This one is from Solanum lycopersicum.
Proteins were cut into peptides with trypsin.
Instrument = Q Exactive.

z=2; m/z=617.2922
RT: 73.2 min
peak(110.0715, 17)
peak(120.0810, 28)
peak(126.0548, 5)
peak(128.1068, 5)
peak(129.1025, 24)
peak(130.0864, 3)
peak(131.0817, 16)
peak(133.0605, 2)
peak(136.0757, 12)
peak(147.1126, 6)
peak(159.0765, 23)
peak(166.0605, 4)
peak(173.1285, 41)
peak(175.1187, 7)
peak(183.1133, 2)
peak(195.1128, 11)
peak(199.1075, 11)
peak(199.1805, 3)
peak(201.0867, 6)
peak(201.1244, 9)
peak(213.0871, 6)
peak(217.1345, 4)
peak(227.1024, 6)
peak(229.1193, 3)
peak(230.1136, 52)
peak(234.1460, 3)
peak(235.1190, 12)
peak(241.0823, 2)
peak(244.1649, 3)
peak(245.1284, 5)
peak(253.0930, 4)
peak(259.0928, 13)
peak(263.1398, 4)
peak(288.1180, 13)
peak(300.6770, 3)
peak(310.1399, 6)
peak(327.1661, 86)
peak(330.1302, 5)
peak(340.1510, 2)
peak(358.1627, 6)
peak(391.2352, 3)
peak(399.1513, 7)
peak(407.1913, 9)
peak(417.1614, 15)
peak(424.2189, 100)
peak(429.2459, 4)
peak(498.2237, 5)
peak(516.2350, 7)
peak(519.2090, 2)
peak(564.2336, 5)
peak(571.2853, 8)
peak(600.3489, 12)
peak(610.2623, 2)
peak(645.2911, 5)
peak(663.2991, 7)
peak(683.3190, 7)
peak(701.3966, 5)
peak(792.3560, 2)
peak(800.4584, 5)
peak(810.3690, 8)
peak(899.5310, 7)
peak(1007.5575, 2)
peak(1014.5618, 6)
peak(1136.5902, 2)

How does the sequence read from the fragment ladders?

The uncharged mass of the precursor at m/z 617.2922 (2+) is 1232.570 Da.

Reading the y ions from the C-terminus, with water plus a proton (19.018) as the start:
y1 133.0605: +114.0427 = N
y2 230.1136: +97.0531 = P
y3 327.1661: +97.0525 = P
y4 424.2189: +97.0528 = P
y5 571.2853: +147.0664 = F
How far from the last y ion to MH+? 662.29 = a stretch that the mass alone does not identify

b ladder, starting at 1.007 for a proton, read from the N-terminus:
b2 159.0765: +158.0692 = possibly A + S, or G + T
b3 288.1180: +129.0415 = E
b4 417.1614: +129.0434 = E
b5 516.2350: +99.0736 = V
b6 663.2991: +147.0641 = F
b7 810.3690: +147.0699 = F

Partial sequence: {158.0692}EEVFFPPPN.

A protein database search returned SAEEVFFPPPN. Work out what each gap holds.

SA weighs 158.069, for the gap of 158.0692.
Calculated mass 1232.571 Da; observed 1232.570 Da.

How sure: near certain
Peak identities: y4+ at 424.2189 | y3+ at 327.1661 | y2+ at 230.1136 | imm(F) at 120.0810 | b2+ at 159.0765 | a2+ at 131.0817 | b4+ at 417.1614 | int. EE at 259.0928 | b3+ at 288.1180 | int. PP at 195.1128 | y4-NH3+ at 407.1913 | int. EV-CO at 201.1244 | y5+ at 571.2853 | b7+ at 810.3690 | b6+ at 663.2991 | b5+ at 516.2350 | b4-H2O+ at 399.1513 | int. AE at 201.0867 | y3-NH3+ at 310.1399 | y2-NH3+ at 213.0871 | int. EEV at 358.1627 | b5-H2O+ at 498.2237 | b6-H2O+ at 645.2911 | int. FP at 245.1284 | int. AEE at 330.1302 | int. FP-CO at 217.1345 | int. EV at 229.1193 | int. EEV-H2O at 340.1510 | int. EE-H2O at 241.0823 | y1+ at 133.0605 | b7-H2O+ at 792.3560